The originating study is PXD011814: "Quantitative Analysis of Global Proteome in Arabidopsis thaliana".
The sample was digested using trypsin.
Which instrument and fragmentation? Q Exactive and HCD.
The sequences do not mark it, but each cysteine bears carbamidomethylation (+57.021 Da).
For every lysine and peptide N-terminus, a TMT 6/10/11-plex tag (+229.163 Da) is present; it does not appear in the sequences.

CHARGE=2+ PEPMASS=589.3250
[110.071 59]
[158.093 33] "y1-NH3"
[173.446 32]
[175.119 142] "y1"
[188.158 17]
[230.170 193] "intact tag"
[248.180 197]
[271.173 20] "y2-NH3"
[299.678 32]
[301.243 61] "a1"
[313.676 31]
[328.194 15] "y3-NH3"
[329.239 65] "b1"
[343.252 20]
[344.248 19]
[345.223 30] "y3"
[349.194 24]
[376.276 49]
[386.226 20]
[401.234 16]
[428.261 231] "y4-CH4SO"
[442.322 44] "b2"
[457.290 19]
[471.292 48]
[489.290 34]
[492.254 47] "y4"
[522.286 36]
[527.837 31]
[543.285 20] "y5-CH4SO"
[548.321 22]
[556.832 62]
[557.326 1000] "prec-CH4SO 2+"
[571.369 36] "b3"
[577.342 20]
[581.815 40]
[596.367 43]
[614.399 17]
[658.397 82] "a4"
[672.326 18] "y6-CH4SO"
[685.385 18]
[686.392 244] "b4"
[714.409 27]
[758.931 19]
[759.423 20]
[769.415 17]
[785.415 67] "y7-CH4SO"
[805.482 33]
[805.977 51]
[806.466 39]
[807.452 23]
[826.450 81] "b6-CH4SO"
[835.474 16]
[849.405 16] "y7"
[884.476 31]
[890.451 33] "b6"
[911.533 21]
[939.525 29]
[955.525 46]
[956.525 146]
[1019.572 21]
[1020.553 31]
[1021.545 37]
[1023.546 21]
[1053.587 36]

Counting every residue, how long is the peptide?
The peptide has 8 residues.

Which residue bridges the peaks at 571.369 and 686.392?
Gap: 115.023 | Match: aspartate (D) | Residue mass: 115.027

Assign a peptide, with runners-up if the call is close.
1. VLEDM(ox)GLR	0.99

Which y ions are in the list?
y1, y3, y4 and y7.

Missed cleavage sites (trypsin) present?
Missed cleavages: none.

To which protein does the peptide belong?
Glutamate--tRNA ligase, cytoplasmic (At5g26710, O82462), residues 425 to 432; the same sequence is also encoded elsewhere (other genes: 3).